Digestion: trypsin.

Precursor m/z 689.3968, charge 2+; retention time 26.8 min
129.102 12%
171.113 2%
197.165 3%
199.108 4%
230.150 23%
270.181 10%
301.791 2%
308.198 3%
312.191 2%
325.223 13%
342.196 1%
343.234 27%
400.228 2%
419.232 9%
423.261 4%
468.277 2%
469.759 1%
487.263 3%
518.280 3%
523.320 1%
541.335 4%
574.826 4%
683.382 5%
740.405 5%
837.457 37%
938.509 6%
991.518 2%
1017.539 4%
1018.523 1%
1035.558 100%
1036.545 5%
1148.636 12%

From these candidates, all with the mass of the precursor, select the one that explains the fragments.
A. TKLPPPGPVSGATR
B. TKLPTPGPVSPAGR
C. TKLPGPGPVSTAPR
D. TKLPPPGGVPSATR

B; TKLPTPGPVSPAGR. Matched b and y ions per candidate: 8 for A, 16 for B, 8 for C and 8 for D.

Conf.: 0.99
Annotation: [(171.113, "int(PT-CO)"), (199.108, "int(PT)"), (230.150, "b2"), (312.191, "int(LPT)"), (325.223, "b3-H2O"), (342.196, "y7²⁺"), (343.234, "b3"), (400.228, "y4"), (419.232, "y9²⁺"), (423.261, "b4-NH3"), (469.759, "y10²⁺"), (487.263, "y5"), (518.280, "y11²⁺"), (523.320, "b5-H2O"), (541.335, "b5"), (574.826, "y12²⁺"), (683.382, "y7"), (740.405, "y8"), (837.457, "y9"), (938.509, "y10"), (1017.539, "y11-H2O"), (1018.523, "y11-NH3"), (1035.558, "y11"), (1148.636, "y12")]